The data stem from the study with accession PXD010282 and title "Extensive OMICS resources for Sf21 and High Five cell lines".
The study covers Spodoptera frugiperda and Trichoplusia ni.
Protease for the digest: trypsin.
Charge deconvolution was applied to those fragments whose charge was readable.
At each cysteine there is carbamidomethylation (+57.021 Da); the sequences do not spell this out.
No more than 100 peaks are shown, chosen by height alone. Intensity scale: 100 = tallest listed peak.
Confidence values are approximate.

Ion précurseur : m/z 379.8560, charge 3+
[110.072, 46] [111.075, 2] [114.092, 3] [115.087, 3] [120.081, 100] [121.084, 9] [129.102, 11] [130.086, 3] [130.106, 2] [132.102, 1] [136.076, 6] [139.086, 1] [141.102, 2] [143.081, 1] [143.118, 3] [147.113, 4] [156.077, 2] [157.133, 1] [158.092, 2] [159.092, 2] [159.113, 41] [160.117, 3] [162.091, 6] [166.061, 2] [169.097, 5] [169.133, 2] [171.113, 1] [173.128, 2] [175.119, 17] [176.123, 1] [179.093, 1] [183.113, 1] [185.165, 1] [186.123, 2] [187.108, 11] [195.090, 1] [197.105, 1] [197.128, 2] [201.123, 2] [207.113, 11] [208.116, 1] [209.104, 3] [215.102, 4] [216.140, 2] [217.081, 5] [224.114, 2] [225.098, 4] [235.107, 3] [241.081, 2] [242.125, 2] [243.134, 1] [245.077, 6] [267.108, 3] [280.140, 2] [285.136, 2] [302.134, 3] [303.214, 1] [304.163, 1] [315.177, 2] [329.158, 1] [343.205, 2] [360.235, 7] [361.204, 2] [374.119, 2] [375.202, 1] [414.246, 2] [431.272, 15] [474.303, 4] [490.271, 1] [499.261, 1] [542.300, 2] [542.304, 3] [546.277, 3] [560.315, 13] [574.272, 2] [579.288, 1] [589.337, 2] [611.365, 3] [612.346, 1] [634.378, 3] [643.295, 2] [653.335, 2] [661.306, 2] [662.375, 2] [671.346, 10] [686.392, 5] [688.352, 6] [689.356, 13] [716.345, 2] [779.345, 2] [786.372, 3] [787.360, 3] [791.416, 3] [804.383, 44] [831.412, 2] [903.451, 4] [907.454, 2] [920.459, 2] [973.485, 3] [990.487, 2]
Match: FSVDEEAGKR
Assignment confidence: 0.99
Other contenders: -
Modifications: none
Mass error: -0.0 ppm
Share of listed intensity explained: 63%
Backbone bonds with an ion: 9 of 9
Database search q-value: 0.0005
Stretches of unproven order: none
Matched peaks: y1+ = 175.119, y2+ = 303.214, y3+ = 360.235, y4+ = 431.272, y4++ = 216.140, y5+ = 560.315, y6+ = 689.356, y7+ = 804.383, y8+ = 903.451, y9+ = 990.487, b2+ = 235.107, y1-NH3+ = 158.092, y3-NH3+ = 343.205, y4-NH3+ = 414.246, y5-H2O+ = 542.304, y6-H2O+ = 671.346, y7-H2O+ = 786.372, y7-NH3+ = 787.360, a2+ = 207.113, int. SV-CO = 159.113, int. SV-H2O = 169.097, int. GK = 186.123, int. SV = 187.108, int. VD = 215.102, int. DE-CO = 217.081, int. DE = 245.077, int. SVD = 302.134, int. DEE = 374.119, imm. F = 120.081, imm. F iso1 = 121.084, int. SV-CO iso1 = 160.117, y1+ iso1 = 176.123, a2+ iso1 = 208.116